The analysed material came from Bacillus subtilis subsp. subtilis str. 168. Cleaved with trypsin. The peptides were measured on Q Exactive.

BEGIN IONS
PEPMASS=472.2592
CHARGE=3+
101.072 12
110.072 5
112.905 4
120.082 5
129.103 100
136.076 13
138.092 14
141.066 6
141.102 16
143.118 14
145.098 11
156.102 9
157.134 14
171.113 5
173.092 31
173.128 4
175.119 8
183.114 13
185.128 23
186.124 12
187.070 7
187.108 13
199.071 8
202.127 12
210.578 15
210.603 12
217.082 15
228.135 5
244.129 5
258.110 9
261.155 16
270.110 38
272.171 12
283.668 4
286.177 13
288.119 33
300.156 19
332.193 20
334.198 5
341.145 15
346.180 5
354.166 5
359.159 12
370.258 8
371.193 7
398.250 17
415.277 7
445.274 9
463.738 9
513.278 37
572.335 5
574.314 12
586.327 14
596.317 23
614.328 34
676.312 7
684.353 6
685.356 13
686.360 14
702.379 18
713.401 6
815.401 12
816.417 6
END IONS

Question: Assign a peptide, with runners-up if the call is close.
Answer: {"RAGIN[Deamidated]TVQELANK": "99%"}

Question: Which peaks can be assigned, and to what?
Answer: 261.155 y(2); 332.193 y(3); 445.274 y(4); 574.314 y(5); 702.379 y(6); 398.250 b(4); 513.278 b(5); 614.328 b(6); 713.401 b(7); 129.103 y(1)-H2O; 244.129 y(2)-NH3; 685.356 y(6)-NH3; 596.317 b(6)-H2O; 370.258 a(4); 586.327 a(6); 371.193 int. QEL; 101.072 imm Q

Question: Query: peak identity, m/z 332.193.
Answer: Peak m/z 332.193 -> y(3): the last 3 residues (ANK), charge 1+.